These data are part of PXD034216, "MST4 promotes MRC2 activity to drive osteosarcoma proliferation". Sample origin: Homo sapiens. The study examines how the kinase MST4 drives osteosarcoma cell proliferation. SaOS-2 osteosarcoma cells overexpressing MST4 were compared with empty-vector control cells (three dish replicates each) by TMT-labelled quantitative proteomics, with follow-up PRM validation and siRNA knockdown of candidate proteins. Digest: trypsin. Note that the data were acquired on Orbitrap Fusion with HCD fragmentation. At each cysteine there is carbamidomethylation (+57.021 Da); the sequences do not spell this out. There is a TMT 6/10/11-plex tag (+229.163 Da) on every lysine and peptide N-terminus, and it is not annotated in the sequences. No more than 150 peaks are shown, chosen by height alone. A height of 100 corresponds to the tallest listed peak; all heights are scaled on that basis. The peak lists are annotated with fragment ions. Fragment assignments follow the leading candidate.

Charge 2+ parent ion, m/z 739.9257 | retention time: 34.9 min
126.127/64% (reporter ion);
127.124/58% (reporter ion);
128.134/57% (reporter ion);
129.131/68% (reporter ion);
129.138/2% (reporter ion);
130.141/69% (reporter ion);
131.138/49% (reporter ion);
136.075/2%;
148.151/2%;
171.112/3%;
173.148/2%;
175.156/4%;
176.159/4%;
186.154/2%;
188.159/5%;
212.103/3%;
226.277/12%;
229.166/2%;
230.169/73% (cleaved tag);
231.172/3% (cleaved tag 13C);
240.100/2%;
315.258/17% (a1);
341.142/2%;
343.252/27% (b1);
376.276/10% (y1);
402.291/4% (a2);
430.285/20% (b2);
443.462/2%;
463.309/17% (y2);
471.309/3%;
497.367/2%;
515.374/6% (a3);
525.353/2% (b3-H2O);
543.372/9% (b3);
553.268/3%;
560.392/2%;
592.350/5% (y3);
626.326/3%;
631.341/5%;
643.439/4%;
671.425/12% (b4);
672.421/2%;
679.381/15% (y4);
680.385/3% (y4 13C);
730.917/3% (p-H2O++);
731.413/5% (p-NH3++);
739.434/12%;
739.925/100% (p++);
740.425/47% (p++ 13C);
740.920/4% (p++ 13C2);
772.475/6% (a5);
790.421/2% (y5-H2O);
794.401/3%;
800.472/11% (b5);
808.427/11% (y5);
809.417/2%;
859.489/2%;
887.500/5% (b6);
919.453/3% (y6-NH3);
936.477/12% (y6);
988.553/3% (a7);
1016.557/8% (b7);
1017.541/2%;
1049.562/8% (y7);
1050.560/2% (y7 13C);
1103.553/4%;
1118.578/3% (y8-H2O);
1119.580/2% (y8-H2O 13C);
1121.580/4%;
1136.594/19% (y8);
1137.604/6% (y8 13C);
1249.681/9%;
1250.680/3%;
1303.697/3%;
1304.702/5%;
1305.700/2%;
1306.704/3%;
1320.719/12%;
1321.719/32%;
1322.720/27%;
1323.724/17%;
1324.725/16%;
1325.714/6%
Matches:
- LSLQESESK 99%
Elemental formula: C58[13C]8H113N13[15N]2O22
Calculated monoisotopic mass: 1477.8394 Da
Mass error: -1.7 ppm
Matched intensity: 78%
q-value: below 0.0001
Stretches of unproven order: none